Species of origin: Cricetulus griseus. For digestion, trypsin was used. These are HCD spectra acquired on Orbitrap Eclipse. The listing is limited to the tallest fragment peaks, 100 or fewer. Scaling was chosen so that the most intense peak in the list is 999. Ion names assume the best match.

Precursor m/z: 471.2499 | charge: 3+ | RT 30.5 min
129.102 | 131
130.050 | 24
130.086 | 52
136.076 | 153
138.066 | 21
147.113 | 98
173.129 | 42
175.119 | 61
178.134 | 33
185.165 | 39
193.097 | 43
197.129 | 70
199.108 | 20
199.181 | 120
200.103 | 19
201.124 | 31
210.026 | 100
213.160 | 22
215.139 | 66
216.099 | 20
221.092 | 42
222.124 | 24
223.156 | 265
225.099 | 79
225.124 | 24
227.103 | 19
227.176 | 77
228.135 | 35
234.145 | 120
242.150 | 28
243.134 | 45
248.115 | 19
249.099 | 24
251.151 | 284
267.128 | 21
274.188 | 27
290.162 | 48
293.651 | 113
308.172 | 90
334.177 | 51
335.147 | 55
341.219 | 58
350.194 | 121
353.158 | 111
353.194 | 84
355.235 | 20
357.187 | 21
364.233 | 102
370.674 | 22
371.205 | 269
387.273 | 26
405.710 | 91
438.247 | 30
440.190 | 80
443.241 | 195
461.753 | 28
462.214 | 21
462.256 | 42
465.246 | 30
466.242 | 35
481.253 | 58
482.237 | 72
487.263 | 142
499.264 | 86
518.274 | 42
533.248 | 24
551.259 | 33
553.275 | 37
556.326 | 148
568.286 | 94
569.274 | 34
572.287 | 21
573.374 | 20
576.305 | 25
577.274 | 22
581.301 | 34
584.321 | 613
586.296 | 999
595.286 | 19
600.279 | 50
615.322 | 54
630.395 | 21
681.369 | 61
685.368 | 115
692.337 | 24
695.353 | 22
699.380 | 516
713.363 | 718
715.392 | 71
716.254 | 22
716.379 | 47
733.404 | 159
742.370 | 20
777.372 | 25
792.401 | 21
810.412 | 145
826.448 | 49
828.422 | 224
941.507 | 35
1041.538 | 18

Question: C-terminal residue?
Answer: Residue: lysine (K).

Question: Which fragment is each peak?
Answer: [(147.113, "y1 +K"), (234.145, "y2 +S"), (371.205, "y3 +H"), (499.264, "y4 +Q"), (586.296, "y5 +S"), (293.651, "y5²⁺"), (699.380, "y6 +I"), (350.194, "y6²⁺"), (828.422, "y7 +E"), (941.507, "y8 +L"), (581.301, "y10²⁺ +GY"), (251.151, "b2 +HI"), (308.172, "b3 +G"), (584.321, "b5 +YL"), (713.363, "b6 +E"), (357.187, "b6²⁺"), (826.448, "b7 +I"), (1041.538, "b9 +SQ"), (129.102, "y1-H2O"), (130.086, "y1-NH3"), (353.194, "y3-H2O"), (481.253, "y4-H2O"), (482.237, "y4-NH3"), (568.286, "y5-H2O"), (569.274, "y5-NH3"), (681.369, "y6-H2O"), (810.412, "y7-H2O"), (405.710, "y7-H2O²⁺"), (462.256, "y8-H2O²⁺"), (290.162, "b3-H2O"), (695.353, "b6-H2O"), (223.156, "a2"), (556.326, "a5"), (685.368, "a6"), (465.246, "precursor-H2O³⁺"), (173.129, "internal-IS-CO"), (193.097, "internal-GY-CO"), (201.124, "internal-IS"), (215.139, "internal-LE-CO"), (216.099, "internal-SQ"), (221.092, "internal-GY"), (225.099, "internal-HS"), (225.124, "internal-LE-H2O"), (243.134, "internal-LE"), (334.177, "internal-IGY"), (335.147, "internal-SQH-H2O"), (353.158, "internal-SQH"), (440.190, "internal-SQHS"), (466.242, "internal-ISQH"), (136.076, "imm Y")]

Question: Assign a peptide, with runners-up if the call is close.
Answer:
* HIGYLEISQHSK	0.99

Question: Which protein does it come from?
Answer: PEST proteolytic signal-containing nuclear protein (I79_013801, G3HSH0), residues 386 to 397 (other genes whose proteins hold it: 2).

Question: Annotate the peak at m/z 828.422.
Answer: That's y7 at m/z 828.422, in other words the last 7 residues (EISQHSK), charge 1+.